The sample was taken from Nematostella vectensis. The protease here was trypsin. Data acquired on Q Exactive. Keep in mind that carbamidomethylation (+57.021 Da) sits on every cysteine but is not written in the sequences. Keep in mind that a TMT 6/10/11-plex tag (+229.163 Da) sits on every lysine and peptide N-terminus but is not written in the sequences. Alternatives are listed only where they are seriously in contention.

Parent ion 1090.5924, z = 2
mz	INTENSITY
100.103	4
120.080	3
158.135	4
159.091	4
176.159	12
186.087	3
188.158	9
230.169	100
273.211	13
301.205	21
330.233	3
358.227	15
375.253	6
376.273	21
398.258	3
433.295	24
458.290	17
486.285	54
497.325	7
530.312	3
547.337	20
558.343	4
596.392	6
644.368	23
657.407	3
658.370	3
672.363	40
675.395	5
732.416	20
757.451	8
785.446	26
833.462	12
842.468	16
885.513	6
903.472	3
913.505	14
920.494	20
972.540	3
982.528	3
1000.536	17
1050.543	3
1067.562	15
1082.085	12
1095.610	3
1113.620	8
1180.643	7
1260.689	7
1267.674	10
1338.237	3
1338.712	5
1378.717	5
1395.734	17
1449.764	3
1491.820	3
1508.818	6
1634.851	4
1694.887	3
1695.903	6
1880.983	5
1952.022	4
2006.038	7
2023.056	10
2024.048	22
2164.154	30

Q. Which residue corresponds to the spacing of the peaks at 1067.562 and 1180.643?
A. The residue matching the gap of 113.081 is leucine or isoleucine (L/I), residue mass 113.084.

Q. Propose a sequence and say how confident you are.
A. AGQWLGASLFSTGQNGK 0.99

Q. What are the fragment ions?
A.
imm(F): 120.080
imm(W): 159.091
GQ internal: 186.087
tag ion: 230.169
a1: 273.211
b1: 301.205
a2: 330.233
b2: 358.227
y1: 376.273
y2: 433.295
a3: 458.290
b3: 486.285
y3-NH3: 530.312
y3: 547.337
a4: 644.368
y4-NH3: 658.370
b4: 672.363
y4: 675.395
y5: 732.416
a5: 757.451
b5: 785.446
y6: 833.462
b6: 842.468
a7: 885.513
y7-NH3: 903.472
b7: 913.505
y7: 920.494
a8: 972.540
b8-H2O: 982.528
b8: 1000.536
y8-NH3: 1050.543
y8: 1067.562
prec-NH3²⁺: 1082.085
b9-H2O: 1095.610
b9: 1113.620
y9: 1180.643
b10: 1260.689
y10: 1267.674
y11: 1338.712
y12-NH3: 1378.717
y12: 1395.734
y13: 1508.818
y14: 1694.887

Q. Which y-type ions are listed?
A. y1, y2, y3, y4, y5, y6, y7, y8, y9, y10, y11, y12, y13 and y14.

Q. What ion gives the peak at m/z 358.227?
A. m/z 358.227 corresponds to b2, i.e. the first 2 residues (AG), charge 1+.

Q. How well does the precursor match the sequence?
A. m/z calculated: 1090.5968. Resulting error: -4.1 ppm.

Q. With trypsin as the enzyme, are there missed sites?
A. Missed cleavages: none.